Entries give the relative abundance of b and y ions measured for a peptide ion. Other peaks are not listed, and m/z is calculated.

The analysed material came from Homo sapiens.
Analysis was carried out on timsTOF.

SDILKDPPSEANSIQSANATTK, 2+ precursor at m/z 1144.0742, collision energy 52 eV
> 316.150 ... 71% = b3
> 429.234 ... 71% = b4
> 672.356 ... 75% = b6
> 692.357 ... 100% = y7
> 820.416 ... 58% = y8
> 866.462 ... 24% = b8
> 1082.536 ... 24% = b10

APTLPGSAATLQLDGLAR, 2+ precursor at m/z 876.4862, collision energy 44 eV
> 270.145 ... 30% = b3
> 383.229 ... 100% = b4
> 416.262 ... 37% = y4
> 537.303 ... 25% = b6
> 624.335 ... 54% = b7
> 644.373 ... 42% = y6
> 766.409 ... 30% = b9
> 772.431 ... 38% = y7
> 885.515 ... 30% = y8
> 980.541 ... 16% = b11
> 986.563 ... 7% = y9
> 1057.600 ... 25% = y10
> 1128.637 ... 62% = y11
> 1272.691 ... 57% = y13
> 1369.743 ... 48% = y14

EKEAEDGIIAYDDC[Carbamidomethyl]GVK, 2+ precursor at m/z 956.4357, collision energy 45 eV
> 303.203 ... 100% = y3
> 387.187 ... 75% = b3
> 458.225 ... 79% = b4
> 463.233 ... 23% = y4
> 578.260 ... 88% = y5
> 587.267 ... 73% = b5
> 693.287 ... 64% = y6
> 702.294 ... 57% = b6
> 856.351 ... 49% = y7
> 872.400 ... 45% = b8
> 927.388 ... 25% = y8
> 985.484 ... 72% = b9
> 1040.472 ... 58% = y9
> 1056.521 ... 45% = b10
> 1153.556 ... 67% = y10
> 1210.577 ... 17% = y11
> 1325.604 ... 27% = y12
> 1449.638 ... 41% = b13
> 1454.647 ... 8% = y13
> 1525.684 ... 10% = y14

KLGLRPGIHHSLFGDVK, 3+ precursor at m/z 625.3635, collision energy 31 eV
> 246.181 ... 72% = y2
> 418.230 ... 47% = y4
> 451.740 ... 88% = y8 2+
> 486.809 ... 77% = b9 2+
> 555.338 ... 47% = b10 2+
> 565.298 ... 55% = y5
> 568.393 ... 69% = b5
> 598.854 ... 72% = b11 2+
> 655.396 ... 45% = b12 2+
> 678.382 ... 42% = y6
> 765.414 ... 19% = y7
> 788.441 ... 100% = y14 2+
> 814.955 ... 85% = b15 2+
> 816.952 ... 66% = y15 2+
> 835.551 ... 50% = b8
> 864.489 ... 34% = b16 2+
> 873.494 ... 82% = y16 2+
> 902.473 ... 39% = y8
> 972.610 ... 32% = b9
> 1109.669 ... 33% = b10

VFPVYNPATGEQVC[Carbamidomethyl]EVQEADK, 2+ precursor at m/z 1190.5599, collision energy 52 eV
> 443.265 ... 74% = b4
> 590.278 ... 54% = y5
> 606.329 ... 79% = b5
> 720.372 ... 92% = b6
> 817.424 ... 69% = b7
> 818.389 ... 65% = y7
> 888.461 ... 24% = b8
> 978.420 ... 11% = y8
> 1077.488 ... 100% = y9
> 1402.700 ... 41% = b13
> 1660.748 ... 49% = y15

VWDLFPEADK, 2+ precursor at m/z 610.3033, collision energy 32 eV
> 286.155 ... 27% = b2
> 333.177 ... 17% = y3
> 401.182 ... 24% = b3
> 462.219 ... 20% = y4
> 559.272 ... 100% = y5
> 706.341 ... 48% = y6
> 758.387 ... 25% = b6
> 819.425 ... 16% = y7
> 934.452 ... 21% = y8
> 1120.531 ... 14% = y9

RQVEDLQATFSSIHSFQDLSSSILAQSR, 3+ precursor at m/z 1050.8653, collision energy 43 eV
> 461.247 ... 23% = y4
> 470.746 ... 61% = b8 2+
> 521.270 ... 39% = b9 2+
> 628.305 ... 41% = b5
> 687.415 ... 38% = y6
> 738.378 ... 39% = b13 2+
> 741.389 ... 36% = b6
> 774.447 ... 28% = y7
> 838.424 ... 53% = y15 2+
> 850.424 ... 41% = b15 2+
> 869.448 ... 38% = b7
> 948.511 ... 16% = y9
> 1045.500 ... 72% = b18 2+
> 1061.595 ... 23% = y10
> 1102.043 ... 63% = b19 2+
> 1141.574 ... 37% = y21 2+
> 1176.622 ... 12% = y11
> 1275.633 ... 42% = b11
> 1289.133 ... 100% = b23 2+
> 1304.680 ... 33% = y12
> 1451.749 ... 13% = y13

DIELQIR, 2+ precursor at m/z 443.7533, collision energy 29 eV
> 288.203 ... 65% = y2
> 416.262 ... 49% = y3
> 529.346 ... 51% = y4
> 658.388 ... 100% = y5
> 771.472 ... 12% = y6

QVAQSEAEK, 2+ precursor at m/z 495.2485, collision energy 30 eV
> 347.193 ... 59% = y3
> 476.235 ... 27% = y4
> 563.267 ... 65% = y5
> 691.326 ... 26% = y6
> 714.342 ... 62% = b7
> 762.363 ... 81% = y7
> 861.431 ... 100% = y8

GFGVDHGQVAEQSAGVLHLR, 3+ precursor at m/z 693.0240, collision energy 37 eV
> 288.203 ... 26% = y2
> 383.240 ... 91% = y7 2+
> 425.262 ... 89% = y3
> 426.756 ... 79% = y8 2+
> 538.346 ... 24% = y4
> 549.254 ... 88% = b11 2+
> 555.307 ... 52% = y10 2+
> 613.283 ... 24% = b12 2+
> 637.414 ... 22% = y5
> 640.359 ... 33% = y12 2+
> 656.799 ... 100% = b13 2+
> 670.294 ... 45% = b7
> 694.436 ... 99% = y6
> 765.473 ... 47% = y7
> 798.353 ... 43% = b8
> 801.429 ... 36% = y15 2+
> 826.905 ... 26% = b17 2+
> 852.505 ... 54% = y8
> 897.421 ... 46% = b9
> 968.458 ... 28% = b10
> 980.564 ... 34% = y9
> 1010.522 ... 13% = y19 2+
> 1097.501 ... 15% = b11
> 1109.606 ... 29% = y10
> 1180.643 ... 27% = y11
> 1225.560 ... 7% = b12
> 1440.650 ... 24% = b15